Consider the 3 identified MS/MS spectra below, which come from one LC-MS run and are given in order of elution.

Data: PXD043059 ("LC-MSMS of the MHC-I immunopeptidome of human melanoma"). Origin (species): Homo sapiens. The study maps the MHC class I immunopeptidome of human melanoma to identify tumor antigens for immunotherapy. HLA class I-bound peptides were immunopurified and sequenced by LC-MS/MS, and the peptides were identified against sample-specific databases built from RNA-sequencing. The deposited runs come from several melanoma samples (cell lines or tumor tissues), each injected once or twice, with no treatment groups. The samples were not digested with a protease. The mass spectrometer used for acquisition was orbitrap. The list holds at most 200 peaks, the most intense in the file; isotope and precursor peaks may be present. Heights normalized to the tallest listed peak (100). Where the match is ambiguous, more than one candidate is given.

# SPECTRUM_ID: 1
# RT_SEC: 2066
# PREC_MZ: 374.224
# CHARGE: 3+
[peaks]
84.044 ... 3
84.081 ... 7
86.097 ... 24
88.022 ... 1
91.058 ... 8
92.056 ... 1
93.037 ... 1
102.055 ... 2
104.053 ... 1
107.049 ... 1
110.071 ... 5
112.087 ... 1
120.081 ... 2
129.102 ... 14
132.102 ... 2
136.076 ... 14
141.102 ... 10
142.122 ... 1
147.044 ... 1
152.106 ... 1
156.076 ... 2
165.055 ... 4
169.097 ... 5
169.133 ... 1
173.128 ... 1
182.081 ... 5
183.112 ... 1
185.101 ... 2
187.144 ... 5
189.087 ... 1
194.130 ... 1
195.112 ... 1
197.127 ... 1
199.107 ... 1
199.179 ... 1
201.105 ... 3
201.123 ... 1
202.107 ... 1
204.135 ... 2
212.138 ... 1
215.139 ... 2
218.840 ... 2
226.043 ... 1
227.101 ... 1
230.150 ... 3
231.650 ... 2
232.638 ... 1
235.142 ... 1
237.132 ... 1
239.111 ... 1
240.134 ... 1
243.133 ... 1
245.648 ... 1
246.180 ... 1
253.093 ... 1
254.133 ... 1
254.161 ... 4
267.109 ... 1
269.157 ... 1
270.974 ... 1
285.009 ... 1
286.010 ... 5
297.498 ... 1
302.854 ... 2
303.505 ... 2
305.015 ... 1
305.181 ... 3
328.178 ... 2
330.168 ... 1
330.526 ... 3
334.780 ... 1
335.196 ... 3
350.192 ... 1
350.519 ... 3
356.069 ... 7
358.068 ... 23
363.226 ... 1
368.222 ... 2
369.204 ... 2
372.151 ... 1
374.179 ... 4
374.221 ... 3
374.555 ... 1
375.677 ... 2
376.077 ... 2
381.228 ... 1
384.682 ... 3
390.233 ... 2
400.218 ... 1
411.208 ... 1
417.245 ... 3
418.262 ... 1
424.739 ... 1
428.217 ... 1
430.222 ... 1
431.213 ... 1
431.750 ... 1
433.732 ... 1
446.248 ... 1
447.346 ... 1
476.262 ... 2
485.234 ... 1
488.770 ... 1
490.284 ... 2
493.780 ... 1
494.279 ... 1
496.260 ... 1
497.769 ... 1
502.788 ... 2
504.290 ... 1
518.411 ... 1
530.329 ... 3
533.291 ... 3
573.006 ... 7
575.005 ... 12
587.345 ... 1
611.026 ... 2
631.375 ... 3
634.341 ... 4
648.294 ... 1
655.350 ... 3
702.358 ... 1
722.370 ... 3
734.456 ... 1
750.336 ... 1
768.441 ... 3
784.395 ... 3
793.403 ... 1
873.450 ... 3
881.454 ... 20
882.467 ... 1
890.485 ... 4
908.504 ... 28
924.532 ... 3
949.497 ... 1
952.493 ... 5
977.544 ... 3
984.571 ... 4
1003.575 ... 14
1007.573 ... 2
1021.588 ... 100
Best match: VPRHTIREL
Match probability: 99%
PTMs: none | Precursor neutral mass: 1119.650 Da
Ions assigned: 84.044 (immonium E-H2O); 86.097 (immonium L/I); 102.055 (immonium E); 110.071 (immonium H); 112.087 (immonium R-NH3); 132.102 (y1); 169.133 (a2); 197.127 (b2); 237.132 (b4-NH3++); 243.133 (y2-H2O); 245.648 (b4++); 368.222 (p-H2O+++); 374.221 (p+++); 374.555 (p+++ 13C); 400.218 (y3-NH3); 417.245 (y3); 490.284 (b4); 502.788 (y8-NH3++); 530.329 (y4); 631.375 (y5); 768.441 (y6); 924.532 (y7); 1003.575 (y8-H2O); 1021.588 (y8)

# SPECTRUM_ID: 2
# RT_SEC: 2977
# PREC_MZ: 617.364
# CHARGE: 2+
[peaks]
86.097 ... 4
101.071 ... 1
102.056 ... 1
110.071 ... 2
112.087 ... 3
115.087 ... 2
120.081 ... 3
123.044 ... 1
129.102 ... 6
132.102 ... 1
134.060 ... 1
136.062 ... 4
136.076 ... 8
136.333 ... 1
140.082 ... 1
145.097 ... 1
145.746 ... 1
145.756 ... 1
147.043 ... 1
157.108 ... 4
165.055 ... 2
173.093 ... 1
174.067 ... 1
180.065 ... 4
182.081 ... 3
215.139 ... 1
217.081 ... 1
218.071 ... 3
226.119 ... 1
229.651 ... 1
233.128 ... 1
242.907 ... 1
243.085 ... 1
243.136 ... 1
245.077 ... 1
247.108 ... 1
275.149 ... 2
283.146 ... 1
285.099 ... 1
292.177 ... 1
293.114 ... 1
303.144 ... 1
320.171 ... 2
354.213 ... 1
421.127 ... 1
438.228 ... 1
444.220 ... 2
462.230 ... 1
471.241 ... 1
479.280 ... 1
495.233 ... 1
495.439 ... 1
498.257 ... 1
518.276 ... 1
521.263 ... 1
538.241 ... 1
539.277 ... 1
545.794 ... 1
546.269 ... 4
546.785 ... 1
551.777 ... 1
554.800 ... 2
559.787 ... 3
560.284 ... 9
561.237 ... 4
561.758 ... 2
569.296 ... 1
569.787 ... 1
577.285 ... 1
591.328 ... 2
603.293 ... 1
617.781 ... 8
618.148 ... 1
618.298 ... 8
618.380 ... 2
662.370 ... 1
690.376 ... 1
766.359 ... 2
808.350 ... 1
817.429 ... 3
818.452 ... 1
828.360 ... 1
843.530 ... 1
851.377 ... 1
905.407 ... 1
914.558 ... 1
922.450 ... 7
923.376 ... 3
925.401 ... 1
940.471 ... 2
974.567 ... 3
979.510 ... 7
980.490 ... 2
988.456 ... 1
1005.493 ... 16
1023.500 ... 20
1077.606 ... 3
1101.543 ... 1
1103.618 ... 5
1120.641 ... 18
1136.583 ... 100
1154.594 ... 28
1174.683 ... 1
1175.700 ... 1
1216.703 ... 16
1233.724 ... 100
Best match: RYAWIKRQL
Match probability: 90%
PTMs: none | Precursor neutral mass: 1232.713 Da
Ions assigned: 86.097 (immonium L/I); 101.071 (immonium Q); 112.087 (immonium R-NH3); 132.102 (y1); 136.076 (immonium Y); 243.136 (y2-NH3); 292.177 (a2); 303.144 (b2-NH3); 320.171 (b2); 479.280 (b7-NH3++); 577.285 (b4); 690.376 (b5); 818.452 (b6); 843.530 (y6); 914.558 (y7); 974.567 (b7); 1077.606 (y8); 1233.724 (p)

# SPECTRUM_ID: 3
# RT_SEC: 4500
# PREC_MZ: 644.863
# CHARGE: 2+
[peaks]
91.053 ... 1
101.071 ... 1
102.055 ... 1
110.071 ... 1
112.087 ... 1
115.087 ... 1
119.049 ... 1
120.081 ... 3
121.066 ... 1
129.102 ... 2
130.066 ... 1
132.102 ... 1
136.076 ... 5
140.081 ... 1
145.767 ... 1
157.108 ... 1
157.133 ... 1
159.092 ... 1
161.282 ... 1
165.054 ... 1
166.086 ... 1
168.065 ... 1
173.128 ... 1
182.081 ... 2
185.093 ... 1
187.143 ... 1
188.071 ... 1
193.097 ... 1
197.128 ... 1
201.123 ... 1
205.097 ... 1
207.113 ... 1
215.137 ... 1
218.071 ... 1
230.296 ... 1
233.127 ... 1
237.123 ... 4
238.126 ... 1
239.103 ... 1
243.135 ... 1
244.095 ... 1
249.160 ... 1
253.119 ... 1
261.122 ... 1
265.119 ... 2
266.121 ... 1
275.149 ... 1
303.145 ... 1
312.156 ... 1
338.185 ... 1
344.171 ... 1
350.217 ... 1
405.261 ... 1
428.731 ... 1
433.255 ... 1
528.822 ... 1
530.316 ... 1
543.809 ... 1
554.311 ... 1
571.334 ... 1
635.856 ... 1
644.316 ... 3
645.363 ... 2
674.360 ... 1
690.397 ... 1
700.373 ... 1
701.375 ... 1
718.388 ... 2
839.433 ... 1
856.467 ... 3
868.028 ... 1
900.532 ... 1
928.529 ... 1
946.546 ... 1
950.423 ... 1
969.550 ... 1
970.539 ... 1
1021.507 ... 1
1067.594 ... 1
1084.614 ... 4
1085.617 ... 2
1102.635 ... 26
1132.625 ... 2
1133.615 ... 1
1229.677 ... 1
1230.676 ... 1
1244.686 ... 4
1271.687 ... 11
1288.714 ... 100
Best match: RYLPSTPLRW
Match probability: 90%
PTMs: none | Precursor neutral mass: 1287.711 Da
Ions assigned: 112.087 (immonium R-NH3); 136.076 (immonium Y); 159.092 (immonium W); 205.097 (y1); 303.145 (b2-NH3); 344.171 (y2-NH3); 405.261 (a3); 428.731 (y7++); 433.255 (b3); 530.316 (b4); 554.311 (y4-NH3); 571.334 (y4); 635.856 (p-H2O++); 690.397 (a6); 700.373 (b6-H2O); 701.375 (b6-H2O 13C); 718.388 (b6); 839.433 (y7-NH3); 856.467 (y7); 900.532 (a8); 928.529 (b8); 969.550 (y8); 1067.594 (b9-NH3); 1084.614 (b9); 1085.617 (b9 13C); 1132.625 (y9); 1288.714 (p)